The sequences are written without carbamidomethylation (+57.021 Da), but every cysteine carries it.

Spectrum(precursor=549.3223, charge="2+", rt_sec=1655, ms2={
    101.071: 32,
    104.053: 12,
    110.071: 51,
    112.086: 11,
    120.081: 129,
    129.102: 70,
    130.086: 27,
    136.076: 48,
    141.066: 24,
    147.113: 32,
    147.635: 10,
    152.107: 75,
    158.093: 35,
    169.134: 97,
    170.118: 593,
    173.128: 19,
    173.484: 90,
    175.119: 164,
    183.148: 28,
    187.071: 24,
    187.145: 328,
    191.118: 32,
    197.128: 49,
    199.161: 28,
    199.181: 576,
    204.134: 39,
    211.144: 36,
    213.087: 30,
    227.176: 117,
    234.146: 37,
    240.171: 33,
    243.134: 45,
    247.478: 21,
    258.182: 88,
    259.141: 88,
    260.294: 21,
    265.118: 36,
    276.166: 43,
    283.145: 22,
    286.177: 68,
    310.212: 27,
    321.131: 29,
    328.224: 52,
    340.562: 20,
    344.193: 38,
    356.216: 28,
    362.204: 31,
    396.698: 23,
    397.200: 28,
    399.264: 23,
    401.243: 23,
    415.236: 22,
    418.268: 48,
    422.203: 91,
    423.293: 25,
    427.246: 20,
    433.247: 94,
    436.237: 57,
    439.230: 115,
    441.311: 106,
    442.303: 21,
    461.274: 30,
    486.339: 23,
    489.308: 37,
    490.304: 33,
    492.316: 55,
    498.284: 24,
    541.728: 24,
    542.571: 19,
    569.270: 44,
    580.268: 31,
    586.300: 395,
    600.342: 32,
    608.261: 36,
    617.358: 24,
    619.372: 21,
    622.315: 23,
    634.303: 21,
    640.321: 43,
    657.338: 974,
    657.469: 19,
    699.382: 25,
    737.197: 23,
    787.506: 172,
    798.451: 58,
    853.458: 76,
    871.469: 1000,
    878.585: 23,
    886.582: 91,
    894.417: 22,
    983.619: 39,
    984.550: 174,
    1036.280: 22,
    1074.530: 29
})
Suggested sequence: LLK[hydroxyisobutyryl]AFYTR
Confidence in the match: probable
Modifications: hydroxyisobutyrylation on K3
Elemental formula: C53H84N12O13
Error: +1.8 ppm
Share of listed intensity explained: 59%
Bonds covered: 7 of 7
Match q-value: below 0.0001
Protein: Isoleucine--tRNA ligase, mitochondrial (Iars2, Q8BIJ6)
Organism: Mus musculus
Neutral mass: 1096.630 Da
Assigned peaks: 871.469 y6; 657.338 y5; 199.181 a2; 586.300 y4; 984.550 y7; 175.119 y1; 120.081 F immonium; 227.176 b2; 439.230 y3; 441.311 b3; 433.247 internal K[hydroxyisobutyryl]AF; 422.203 y3-NH3; 259.141 y2-NH3; 258.182 internal K[hydroxyisobutyryl]A-CO; 853.458 y6-H2O; 286.177 internal K[hydroxyisobutyryl]A; 436.237 y6²⁺; 328.224 internal LK[hydroxyisobutyryl]; 136.076 Y immonium; 569.270 y4-NH3; 276.166 y2; 265.118 internal YT; 158.093 y1-NH3; 423.293 b3-H2O; 399.264 internal LK[hydroxyisobutyryl]A; 112.086 R-NH3 immonium

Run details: The sample derives from Mus musculus. Proteolytic enzyme: trypsin. Note that the data were acquired on Q Exactive Plus with HCD fragmentation.